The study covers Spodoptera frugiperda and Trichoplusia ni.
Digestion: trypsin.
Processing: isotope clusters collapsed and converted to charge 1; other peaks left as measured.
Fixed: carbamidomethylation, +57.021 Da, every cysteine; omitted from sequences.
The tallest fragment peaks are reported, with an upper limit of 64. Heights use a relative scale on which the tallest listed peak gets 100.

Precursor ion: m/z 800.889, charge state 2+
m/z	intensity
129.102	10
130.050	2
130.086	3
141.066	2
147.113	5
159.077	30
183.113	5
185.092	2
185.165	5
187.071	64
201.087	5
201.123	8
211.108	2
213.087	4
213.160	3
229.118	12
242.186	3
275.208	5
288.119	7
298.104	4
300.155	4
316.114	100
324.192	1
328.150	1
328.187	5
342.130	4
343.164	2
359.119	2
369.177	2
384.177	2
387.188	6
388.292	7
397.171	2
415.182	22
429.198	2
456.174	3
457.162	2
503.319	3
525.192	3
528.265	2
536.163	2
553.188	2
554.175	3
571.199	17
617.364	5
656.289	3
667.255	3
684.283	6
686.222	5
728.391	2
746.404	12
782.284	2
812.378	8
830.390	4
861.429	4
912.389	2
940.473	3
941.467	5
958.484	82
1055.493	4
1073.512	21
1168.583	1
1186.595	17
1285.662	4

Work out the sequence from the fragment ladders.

At charge 2+, a precursor m/z of 800.889 gives a neutral mass of 1599.763 Da.

The y series is read from the C-terminus and starts from water plus a proton (19.018):
y1 147.113: +128.095 = K
y2 275.208: +128.095 = K
y3 388.292: +113.084 = L/I
y4 503.319: +115.027 = D
y5 617.364: +114.045 = N
y6 746.404: +129.040 = E
y7 861.429: +115.025 = D
y8 958.484: +97.055 = P
y9 1073.512: +115.028 = D
y10 1186.595: +113.083 = L/I
y11 1285.662: +99.067 = V
Last y ion to MH+: 315.11 = maybe E + W; order not shown

b series, N-terminal residue first, counted from a proton (1.007):
b(n) 187.071: +186.064 = maybe W, or A + D, or E + G; order not shown
b(n) 316.114: +129.043 = E
b(n) 415.182: +99.068 = V
b(n) 528.265: +113.083 = L/I

These singly charged ions give only part of the sequence: [186.064 Da]EVLDPDENDLKK. Mass does not tell L from I, so L stands for either.

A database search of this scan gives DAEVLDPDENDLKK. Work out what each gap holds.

186.064: DA, 186.064 by calculation
The whole peptide comes to 1599.763 Da, against 1599.763 measured.

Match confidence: confident
Ion assignments: 129.102: y1-H2O | 130.086: y1-NH3 | 147.113: y1 | 159.077: a2 | 185.092: int DP-CO | 185.165: int VL-CO | 187.071: b2 | 201.087: int AE | 201.123: int EV-CO | 211.108: int EV-H2O | 213.087: int DP | 213.160: int VL | 229.118: int EV | 242.186: int LK | 275.208: y2 | 288.119: a3 | 298.104: b3-H2O | 300.155: int AEV | 316.114: b3 | 328.187: int VLD | 342.130: int PDE | 343.164: int NDL | 359.119: int DEN | 387.188: a4 | 388.292: y3 | 397.171: b4-H2O | 415.182: b4 | 456.174: int PDEN | 503.319: y4 | 528.265: b5 | 571.199: int PDEND | 617.364: y5 | 684.283: int PDENDL | 728.391: y6-H2O | 746.404: y6 | 861.429: y7 | 940.473: y8-H2O | 941.467: y8-NH3 | 958.484: y8 | 1055.493: y9-H2O | 1073.512: y9 | 1168.583: y10-H2O | 1186.595: y10 | 1285.662: y11